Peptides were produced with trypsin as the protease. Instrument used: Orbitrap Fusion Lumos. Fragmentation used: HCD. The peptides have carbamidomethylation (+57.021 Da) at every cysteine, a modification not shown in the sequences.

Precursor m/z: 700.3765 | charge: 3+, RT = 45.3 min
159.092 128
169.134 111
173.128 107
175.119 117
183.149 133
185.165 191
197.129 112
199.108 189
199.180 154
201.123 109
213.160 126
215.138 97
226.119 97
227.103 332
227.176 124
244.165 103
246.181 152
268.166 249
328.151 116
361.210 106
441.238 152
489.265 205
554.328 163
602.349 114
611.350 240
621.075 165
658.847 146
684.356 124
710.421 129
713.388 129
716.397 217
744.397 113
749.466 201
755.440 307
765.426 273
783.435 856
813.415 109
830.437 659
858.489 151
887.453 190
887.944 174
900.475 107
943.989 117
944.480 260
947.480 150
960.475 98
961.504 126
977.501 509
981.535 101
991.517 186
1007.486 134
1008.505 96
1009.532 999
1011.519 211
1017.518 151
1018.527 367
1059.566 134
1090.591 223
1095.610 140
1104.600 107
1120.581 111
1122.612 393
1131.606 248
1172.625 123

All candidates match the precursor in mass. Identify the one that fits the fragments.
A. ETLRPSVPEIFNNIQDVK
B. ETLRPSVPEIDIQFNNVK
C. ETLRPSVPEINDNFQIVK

ETLRPSVPEIFNNIQDVK, listed as A.

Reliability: very strong
Annotated peaks:
169.134	internal-VP-CO
197.129	internal-VP
199.108	internal-PE-CO
215.138	internal-TL
227.103	internal-PE
246.181	y2
361.210	y3
489.265	y4
602.349	y5
658.847	y11++
684.356	b6
716.397	y6
755.440	a7
765.426	b7-H2O
783.435	b7
813.415	y7-NH3
830.437	y7
960.475	y8-NH3
977.501	y8
981.535	a9
991.517	b9-H2O
1009.532	b9
1090.591	y9
1104.600	b10-H2O
1122.612	b10